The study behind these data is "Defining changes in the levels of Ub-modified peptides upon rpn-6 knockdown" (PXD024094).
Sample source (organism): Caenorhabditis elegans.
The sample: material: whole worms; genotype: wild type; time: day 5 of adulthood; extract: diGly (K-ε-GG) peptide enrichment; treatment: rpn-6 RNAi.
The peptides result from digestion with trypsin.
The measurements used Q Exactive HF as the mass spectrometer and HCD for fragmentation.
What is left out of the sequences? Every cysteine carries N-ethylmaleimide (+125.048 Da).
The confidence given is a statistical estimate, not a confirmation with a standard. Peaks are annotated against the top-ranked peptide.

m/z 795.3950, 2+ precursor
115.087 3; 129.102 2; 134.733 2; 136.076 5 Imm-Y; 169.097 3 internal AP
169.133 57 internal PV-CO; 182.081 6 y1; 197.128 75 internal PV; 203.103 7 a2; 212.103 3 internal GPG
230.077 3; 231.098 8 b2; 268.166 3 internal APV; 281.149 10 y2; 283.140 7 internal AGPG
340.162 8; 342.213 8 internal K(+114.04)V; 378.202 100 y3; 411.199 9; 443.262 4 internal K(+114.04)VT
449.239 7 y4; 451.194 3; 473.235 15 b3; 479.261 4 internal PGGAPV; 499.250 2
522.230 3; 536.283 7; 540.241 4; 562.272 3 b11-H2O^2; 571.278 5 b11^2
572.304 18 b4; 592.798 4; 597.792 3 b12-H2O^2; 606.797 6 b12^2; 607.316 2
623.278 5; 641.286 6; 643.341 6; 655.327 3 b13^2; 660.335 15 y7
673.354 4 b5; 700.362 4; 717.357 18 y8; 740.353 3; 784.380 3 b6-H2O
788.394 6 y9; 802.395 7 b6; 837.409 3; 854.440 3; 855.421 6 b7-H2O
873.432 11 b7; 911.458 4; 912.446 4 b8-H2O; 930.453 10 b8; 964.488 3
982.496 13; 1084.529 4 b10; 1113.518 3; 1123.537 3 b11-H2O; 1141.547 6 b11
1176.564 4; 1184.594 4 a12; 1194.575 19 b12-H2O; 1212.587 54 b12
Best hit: TEK(+114.04)VTEAGPGGAPVY
ID confidence: 0.99
PTMs: a diglycine remnant of ubiquitin on K3; Formula: C69H108N18O25; Theoretical neutral mass: 1588.7733 Da; Mass error: +1.3 ppm; Backbone bonds with an ion: 12 of 14; Protein match: Plectin/eS10 N-terminal domain-containing protein (rps-10, O01869); Residues: 123-137; Residues the ladder does not order: T1-E2, P9-G10